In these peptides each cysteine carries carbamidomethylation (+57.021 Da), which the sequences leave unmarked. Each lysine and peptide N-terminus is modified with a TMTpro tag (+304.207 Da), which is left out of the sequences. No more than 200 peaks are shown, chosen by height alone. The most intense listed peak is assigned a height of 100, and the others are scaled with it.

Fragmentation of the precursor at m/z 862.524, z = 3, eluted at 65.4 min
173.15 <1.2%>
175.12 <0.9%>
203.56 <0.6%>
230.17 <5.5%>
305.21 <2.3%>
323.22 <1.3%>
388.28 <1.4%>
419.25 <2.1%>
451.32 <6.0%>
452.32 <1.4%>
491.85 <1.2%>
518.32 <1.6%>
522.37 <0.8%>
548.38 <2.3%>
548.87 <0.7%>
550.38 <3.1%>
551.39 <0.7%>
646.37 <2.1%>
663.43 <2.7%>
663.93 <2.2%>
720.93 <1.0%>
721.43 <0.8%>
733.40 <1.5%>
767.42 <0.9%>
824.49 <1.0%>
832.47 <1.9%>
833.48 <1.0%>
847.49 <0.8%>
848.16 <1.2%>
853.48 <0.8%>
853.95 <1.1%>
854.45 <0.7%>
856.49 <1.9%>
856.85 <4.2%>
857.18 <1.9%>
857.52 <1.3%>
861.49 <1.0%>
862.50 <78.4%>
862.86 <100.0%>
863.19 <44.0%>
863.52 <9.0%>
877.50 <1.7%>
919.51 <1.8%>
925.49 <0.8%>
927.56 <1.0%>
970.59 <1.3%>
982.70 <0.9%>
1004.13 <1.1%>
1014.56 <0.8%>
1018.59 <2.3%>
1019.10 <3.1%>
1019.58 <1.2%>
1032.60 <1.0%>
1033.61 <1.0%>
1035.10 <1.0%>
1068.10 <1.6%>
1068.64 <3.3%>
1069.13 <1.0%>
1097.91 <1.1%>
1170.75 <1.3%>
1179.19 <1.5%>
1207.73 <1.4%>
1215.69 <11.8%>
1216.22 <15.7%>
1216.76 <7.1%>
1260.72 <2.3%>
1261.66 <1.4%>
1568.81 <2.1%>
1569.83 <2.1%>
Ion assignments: {"451.32": "y1", "550.38": "y2", "982.70": "y3", "491.85": "y3^2", "663.43": "y6^2", "720.93": "y7^2", "970.59": "y12^2", "419.25": "b1", "518.32": "b2", "646.37": "b3", "733.40": "b4", "832.47": "b5", "919.51": "b6", "1032.60": "b7", "1260.72": "b9", "1018.59": "b13^2", "856.85": "p-NH3^3", "305.21": "cleaved tag", "663.93": "y6^2 iso1", "721.43": "y7^2 iso1", "857.18": "p-NH3^3 iso1", "857.52": "p-NH3^3 iso2", "1019.10": "b13^2 iso1", "1033.61": "b7 iso1"}
Proposed sequence: NVQSVSIIDTELKVK (confidence 0.99)
Theoretical neutral mass: 2584.5621 Da | Explained intensity: 14% | Bonds covered: 12 of 14 | Source protein: Pachytene checkpoint protein 2 homolog (TRIP13, Q15645) | Protein's organism: Homo sapiens

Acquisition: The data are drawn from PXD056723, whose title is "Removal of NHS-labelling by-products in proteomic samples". The study's record names Homo sapiens and Bos taurus. Sample conditions: strain: Expi293; material: cell line tryptic peptides; treatment: Tris quench. Digestion enzyme: trypsin. Acquired on Orbitrap Ascend with HCD.